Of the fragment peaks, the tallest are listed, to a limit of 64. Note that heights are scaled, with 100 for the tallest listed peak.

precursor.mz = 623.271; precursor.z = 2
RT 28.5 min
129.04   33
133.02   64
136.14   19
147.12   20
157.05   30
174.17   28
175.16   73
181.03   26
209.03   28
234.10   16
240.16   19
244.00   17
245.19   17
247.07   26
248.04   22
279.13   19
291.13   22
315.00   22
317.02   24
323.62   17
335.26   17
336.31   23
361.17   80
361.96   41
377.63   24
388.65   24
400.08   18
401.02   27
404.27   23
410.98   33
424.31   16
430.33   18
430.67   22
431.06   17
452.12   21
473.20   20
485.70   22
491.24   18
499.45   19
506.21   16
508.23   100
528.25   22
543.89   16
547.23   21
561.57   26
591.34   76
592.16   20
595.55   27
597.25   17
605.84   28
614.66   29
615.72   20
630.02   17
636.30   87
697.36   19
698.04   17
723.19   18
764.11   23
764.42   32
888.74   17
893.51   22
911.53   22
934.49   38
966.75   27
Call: C[+57.0215]SSM[+15.9949]QKFGER
Probability correct: 99%
Mods: carbamidomethylation on C1 and oxidation on M4
Monoisotopic mass: 1244.5278 Da
Share of listed intensity explained: 31%
Backbone bonds with an ion: 7 of 9
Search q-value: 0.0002
Protein match: Albumin (Alb, P07724)
Stretches of unproven order: C1-S2, G8-E9
Assignments: 175.16 is y1, 361.17 is y3, 508.23 is y4, 636.30 is y5, 764.42 is y6, 911.53 is y7, 248.04 is b2, 157.05 is y1-H2O, 491.24 is y4-NH3, 317.02 is b3-H2O, 133.02 is a1

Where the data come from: Source organism: Mus musculus. Proteins were proteolysed with trypsin. Fragment masses are of low resolution, good to about 0.5 m/z.